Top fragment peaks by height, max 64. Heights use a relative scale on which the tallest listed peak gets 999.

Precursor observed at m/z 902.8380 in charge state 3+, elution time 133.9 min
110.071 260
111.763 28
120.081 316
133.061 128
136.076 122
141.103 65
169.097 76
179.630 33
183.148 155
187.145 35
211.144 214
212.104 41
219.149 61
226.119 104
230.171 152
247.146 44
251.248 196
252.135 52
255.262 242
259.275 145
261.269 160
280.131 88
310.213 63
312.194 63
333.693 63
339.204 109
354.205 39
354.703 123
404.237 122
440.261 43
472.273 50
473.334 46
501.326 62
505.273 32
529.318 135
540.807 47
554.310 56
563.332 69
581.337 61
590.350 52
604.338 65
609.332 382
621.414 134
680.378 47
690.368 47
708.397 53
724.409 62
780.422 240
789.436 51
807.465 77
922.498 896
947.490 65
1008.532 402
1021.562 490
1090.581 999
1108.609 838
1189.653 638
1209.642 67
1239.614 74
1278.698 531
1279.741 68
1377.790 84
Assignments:
ion	m/z
y1	133.061
y2	280.131
b2	472.273
b3	609.332
b4	708.397
b4^2+	354.703
b5	807.465
b5^2+	404.237
b6	922.498
b7	1021.562
b8	1108.609
b9^2+	604.338
b10	1278.698
b11	1377.790
b8-18	1090.581
b9-18	1189.653
b11-18^2+	680.378
a3	581.337
internal-PA-28	141.103
internal-PA	169.097
internal-PI-28	183.148
internal-PI	211.144
internal-VF-28	219.149
internal-PAG	226.119
internal-VF	247.146
internal-PIV	310.213
internal-ITP	312.194
internal-PAGL	339.204
H immonium	110.071
F immonium	120.081
tag ion	230.171
Candidates, best first:
- (tmt)-QNHVVDVSVAVSTPAGLITPIVFN: high, 99%
Mods: a TMT 6/10/11-plex tag on the N-terminus
Molecular formula: C120[13C]4H201N30[15N]O36
Theoretical neutral mass: 2705.4955 Da
Intensity explained: 72%
Bond coverage: 12 of 23
Neutral mass: 2705.492 Da

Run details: Species of origin: Mus musculus. Protease for the digest: trypsin. Acquired on Orbitrap Exploris 480.